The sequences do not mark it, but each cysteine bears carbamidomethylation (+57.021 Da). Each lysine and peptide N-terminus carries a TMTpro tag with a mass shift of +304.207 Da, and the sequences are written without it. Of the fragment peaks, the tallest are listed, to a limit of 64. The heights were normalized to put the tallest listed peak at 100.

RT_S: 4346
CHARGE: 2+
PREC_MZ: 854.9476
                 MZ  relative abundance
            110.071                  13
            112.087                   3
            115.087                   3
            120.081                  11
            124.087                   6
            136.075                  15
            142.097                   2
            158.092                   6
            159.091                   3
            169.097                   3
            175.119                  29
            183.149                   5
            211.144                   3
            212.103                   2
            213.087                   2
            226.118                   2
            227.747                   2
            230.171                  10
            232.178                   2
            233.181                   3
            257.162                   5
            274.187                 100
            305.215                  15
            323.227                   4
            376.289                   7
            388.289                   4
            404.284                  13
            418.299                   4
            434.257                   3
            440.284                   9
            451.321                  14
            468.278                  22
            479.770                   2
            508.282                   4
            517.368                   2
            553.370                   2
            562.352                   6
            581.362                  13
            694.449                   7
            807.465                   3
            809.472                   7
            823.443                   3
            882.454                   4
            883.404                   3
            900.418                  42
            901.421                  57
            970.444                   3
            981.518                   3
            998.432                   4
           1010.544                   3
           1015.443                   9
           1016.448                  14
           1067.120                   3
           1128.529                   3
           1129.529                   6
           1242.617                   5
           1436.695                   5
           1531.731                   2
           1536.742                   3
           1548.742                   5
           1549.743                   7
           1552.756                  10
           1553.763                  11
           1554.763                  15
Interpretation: YILDGSGYFDVR - 0.99
PTMs: only the fixed ones | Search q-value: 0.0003 | Protein: Acireductone dioxygenase (ADI1, Q9BV57) | Location: 97-108 | Protein's organism: Homo sapiens | Observed mass: 1707.881 Da
Fragment ions: 112.087 = imm R-NH3, 120.081 = imm F, 136.075 = imm Y, 158.092 = y1-NH3, 175.119 = y1, 257.162 = y2-NH3, 274.187 = y2, 305.215 = cleaved tag, 440.284 = a1, 468.278 = b1, 553.370 = a2, 581.362 = b2, 694.449 = b3, 809.472 = b4, 900.418 = y8, 1010.544 = b7, 1015.443 = y9, 1128.529 = y10

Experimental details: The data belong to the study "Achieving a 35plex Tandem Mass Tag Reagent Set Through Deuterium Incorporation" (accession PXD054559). The sample comes from Homo sapiens. Experimental condition: material: cells. Proteolytic enzyme: trypsin. Fragmentation type: HCD.